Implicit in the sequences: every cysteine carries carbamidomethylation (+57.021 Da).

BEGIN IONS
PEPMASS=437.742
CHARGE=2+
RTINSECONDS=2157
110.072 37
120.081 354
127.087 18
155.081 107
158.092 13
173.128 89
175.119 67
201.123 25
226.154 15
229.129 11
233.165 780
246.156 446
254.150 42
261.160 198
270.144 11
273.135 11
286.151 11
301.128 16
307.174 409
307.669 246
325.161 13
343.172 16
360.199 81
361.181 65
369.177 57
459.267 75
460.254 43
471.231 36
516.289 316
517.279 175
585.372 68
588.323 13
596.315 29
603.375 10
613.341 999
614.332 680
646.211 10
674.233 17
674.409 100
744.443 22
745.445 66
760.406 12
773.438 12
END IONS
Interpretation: IFPGVN(deam)AR
Probability: 98%
Next best: n/a
Formula: C40H63N11O11 | Calculated mass: 873.4709 Da | Bonds covered: 6 of 7 | Protein match: Ubiquitin-like modifier-activating enzyme ATG7 (ATG7, O95352) | Position in protein: 424-431 | Species: Homo sapiens | Precursor neutral mass: 873.469 Da | Residues the ladder does not order: I1-F2
Identified fragments: a(2) at 233.165, y(6) at 614.332, y(2) at 246.156, Imm-F at 120.081, y(6) 2+ at 307.669, b(2) at 261.160, y(5) at 517.279, internal PG at 155.081, y(1) at 175.119, y(3) at 361.181, internal PGVN(deam) at 369.177, y(4) at 460.254, internal PGV at 254.150, internal PG-CO at 127.087, y(3)-H2O at 343.172, y(1)-NH3 at 158.092, y(2)-NH3 at 229.129

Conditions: The sample under study is from Homo sapiens. For digestion, trypsin was used. Fragmentation was carried out by HCD.